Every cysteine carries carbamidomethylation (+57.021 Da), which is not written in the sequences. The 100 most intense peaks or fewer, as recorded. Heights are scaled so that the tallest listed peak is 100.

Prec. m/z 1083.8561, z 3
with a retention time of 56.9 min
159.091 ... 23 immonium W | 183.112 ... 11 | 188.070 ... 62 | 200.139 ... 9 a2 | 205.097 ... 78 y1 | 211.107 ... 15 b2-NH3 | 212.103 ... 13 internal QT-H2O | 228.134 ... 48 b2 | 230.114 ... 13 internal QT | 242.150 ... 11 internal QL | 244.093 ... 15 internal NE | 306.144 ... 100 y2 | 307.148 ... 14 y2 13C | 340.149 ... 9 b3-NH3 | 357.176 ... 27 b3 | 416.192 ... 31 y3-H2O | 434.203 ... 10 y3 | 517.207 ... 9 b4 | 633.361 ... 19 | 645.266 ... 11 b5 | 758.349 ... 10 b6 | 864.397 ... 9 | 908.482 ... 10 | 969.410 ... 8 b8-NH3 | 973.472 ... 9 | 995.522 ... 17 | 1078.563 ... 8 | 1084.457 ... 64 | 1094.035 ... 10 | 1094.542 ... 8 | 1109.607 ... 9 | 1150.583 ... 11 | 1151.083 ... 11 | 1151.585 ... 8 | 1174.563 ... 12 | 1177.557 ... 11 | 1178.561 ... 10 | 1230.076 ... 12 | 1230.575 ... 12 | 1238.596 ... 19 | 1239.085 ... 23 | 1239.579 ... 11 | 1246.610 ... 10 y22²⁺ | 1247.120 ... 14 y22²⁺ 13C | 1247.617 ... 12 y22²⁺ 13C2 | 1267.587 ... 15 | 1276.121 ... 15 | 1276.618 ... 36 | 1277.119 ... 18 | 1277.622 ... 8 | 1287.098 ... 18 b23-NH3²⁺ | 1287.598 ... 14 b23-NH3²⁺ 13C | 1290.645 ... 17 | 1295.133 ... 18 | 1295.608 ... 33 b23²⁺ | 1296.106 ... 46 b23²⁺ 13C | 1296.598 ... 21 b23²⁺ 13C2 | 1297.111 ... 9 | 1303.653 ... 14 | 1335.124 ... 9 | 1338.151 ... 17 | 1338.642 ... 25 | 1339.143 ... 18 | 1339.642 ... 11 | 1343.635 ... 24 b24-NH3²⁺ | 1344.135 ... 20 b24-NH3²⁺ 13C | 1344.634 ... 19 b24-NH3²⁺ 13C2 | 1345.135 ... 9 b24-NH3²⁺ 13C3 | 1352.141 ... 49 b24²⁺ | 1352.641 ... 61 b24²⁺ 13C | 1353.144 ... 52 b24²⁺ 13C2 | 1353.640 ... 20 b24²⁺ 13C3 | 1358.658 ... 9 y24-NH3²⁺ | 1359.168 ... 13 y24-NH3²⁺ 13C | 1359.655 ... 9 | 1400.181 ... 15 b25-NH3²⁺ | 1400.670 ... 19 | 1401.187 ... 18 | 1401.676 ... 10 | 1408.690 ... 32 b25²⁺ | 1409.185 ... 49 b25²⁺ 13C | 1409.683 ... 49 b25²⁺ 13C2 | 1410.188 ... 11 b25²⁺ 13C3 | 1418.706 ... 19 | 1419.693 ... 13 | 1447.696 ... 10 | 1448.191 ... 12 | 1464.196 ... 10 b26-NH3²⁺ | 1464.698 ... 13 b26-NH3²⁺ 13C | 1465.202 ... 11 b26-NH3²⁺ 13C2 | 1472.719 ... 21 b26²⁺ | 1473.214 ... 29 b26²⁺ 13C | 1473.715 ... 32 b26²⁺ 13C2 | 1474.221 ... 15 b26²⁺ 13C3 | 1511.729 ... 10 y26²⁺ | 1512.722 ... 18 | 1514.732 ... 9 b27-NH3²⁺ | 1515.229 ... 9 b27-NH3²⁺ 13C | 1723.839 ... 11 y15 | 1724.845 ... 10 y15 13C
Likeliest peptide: LNECQLNNLNALEPDHRVESEGGLIQTW (confidence 0.99)
Mods: only the fixed ones | Elemental formula: C138H217N41O48S | Intensity explained: 63% | Cleavages seen: 11 of 27 | From protein: Glycinin G4 (GY4, P02858) | Protein's organism: Glycine max | Order not fixed by the main ion series: L1-N2, N7-E13, P14-G23

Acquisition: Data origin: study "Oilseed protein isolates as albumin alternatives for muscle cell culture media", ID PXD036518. The protein sample was treated with trypsin for digestion. Run on Orbitrap Exploris 480, fragmented with HCD.